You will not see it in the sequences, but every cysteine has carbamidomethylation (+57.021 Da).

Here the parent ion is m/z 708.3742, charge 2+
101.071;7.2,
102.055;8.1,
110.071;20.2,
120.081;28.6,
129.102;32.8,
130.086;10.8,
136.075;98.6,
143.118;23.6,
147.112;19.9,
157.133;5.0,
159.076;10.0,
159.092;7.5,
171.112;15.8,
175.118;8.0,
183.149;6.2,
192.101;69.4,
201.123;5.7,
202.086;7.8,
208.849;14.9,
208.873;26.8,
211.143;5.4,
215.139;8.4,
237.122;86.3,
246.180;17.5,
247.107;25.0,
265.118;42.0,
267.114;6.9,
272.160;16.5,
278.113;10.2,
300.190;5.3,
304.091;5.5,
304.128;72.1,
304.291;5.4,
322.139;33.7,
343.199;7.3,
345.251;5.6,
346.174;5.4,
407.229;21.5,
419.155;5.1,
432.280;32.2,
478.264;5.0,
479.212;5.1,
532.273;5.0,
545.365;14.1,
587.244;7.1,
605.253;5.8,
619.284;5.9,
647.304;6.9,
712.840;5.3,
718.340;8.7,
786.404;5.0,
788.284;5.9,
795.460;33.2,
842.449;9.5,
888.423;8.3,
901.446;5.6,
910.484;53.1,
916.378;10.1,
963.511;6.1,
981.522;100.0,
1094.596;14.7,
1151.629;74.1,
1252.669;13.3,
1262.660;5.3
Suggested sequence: YTGLADSYLSVVK (0.99)
Calculated monoisotopic mass: 1414.7344 Da | Mass error: -0.4 ppm | Matched intensity: 70% | Bonds covered: 11 of 12 | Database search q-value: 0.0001 | Protein's organism: Toxoplasma gondii | Stretches of unproven order: S7-Y8
Fragment matches:
y9+	981.52
imm(Y)	136.08
a2+	237.12
y11+	1151.63
b3-H2O+	304.13
y8+	910.48
b2+	265.12
b3+	322.14
y7+	795.46
y1-H2O+	129.10
y4+	432.28
b2-H2O+	247.11
int GL-CO	143.12
y1+	147.11
y2+	246.18
int TGL	272.16
int GL	171.11
y10+	1094.60
y5+	545.37
y12+	1252.67
y1-NH3+	130.09
int TG	159.08
int TGLA	343.20
y9-H2O+	963.51
int LS	201.12
y3+	345.25
int LSV	300.19
int DSYL	479.21

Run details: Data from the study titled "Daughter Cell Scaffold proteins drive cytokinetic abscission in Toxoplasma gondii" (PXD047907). Source species: Toxoplasma gondii GT1. Recorded for this sample: material: tachyzoites. The enzyme used for digestion was trypsin. Data acquired on Q Exactive.